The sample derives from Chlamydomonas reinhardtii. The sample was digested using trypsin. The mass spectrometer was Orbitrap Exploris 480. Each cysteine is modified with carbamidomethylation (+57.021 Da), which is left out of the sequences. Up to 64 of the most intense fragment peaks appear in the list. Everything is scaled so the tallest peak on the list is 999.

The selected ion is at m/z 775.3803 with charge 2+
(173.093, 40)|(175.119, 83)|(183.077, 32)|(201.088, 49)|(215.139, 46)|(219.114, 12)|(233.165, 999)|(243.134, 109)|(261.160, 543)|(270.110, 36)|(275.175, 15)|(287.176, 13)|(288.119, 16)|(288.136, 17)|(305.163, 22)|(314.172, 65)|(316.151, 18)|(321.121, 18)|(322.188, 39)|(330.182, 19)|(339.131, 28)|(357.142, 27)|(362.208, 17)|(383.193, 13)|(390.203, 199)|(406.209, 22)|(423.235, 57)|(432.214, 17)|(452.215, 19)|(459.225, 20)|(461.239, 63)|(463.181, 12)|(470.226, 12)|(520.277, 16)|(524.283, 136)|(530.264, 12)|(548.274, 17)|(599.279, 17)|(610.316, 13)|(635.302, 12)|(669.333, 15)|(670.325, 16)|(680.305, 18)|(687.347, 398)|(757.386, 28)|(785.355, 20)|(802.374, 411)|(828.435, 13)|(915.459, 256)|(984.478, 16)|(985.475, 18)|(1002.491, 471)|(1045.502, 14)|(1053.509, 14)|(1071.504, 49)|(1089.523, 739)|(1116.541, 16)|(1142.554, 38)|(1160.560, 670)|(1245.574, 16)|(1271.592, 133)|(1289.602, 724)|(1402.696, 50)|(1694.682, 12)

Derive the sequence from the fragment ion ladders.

From precursor m/z 775.3803 and charge 2+, the neutral mass comes to 1548.746 Da.

We read the y series from the C-terminus, starting from water plus a proton (19.018):
y1 175.119: +156.101 = R
y2 322.188: +147.069 = F
y3 423.235: +101.047 = T
y4 524.283: +101.048 = T
y5 687.347: +163.064 = Y
y6 802.374: +115.027 = D
y7 915.459: +113.085 = L/I
y8 1002.491: +87.032 = S
y9 1089.523: +87.032 = S
y10 1160.560: +71.037 = A
y11 1289.602: +129.042 = E
y12 1402.696: +113.094 = L/I
The whole peptide (MH+) lies 147.06 above the last y ion, matching F

b ladder from the N-terminus, baseline proton = 1.007:
b2 261.160: +260.153 = a gap that fits F + L/I (order open)
b3 390.203: +129.043 = E
b4 461.239: +71.036 = A
b5 548.274: +87.035 = S
b6 635.302: +87.028 = S

Assigned peptide FLEASSLDYTTFR, theoretical mass 1548.746 Da. The steps do not tell L from I, so the letters chosen there are not shown by the ladders.

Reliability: 99%
Annotation: {"173.093": "int EA-CO", "175.119": "y1", "183.077": "int EA-H2O", "201.088": "int EA", "215.139": "int LE-CO", "233.165": "a2", "243.134": "int LE", "261.160": "b2", "270.110": "int EAS-H2O", "288.119": "int EAS", "305.163": "y2-NH3", "314.172": "int LEA", "316.151": "int SLD", "322.188": "y2", "362.208": "a3", "390.203": "b3", "406.209": "y3-NH3", "423.235": "y3", "461.239": "b4", "520.277": "a5", "524.283": "y4", "530.264": "b5-H2O", "548.274": "b5", "635.302": "b6", "669.333": "y5-H2O", "670.325": "y5-NH3", "687.347": "y5", "785.355": "y6-NH3", "802.374": "y6", "915.459": "y7", "984.478": "y8-H2O", "985.475": "y8-H2O isotope", "1002.491": "y8", "1071.504": "y9-H2O", "1089.523": "y9", "1142.554": "y10-H2O", "1160.560": "y10", "1271.592": "y11-H2O", "1289.602": "y11", "1402.696": "y12"}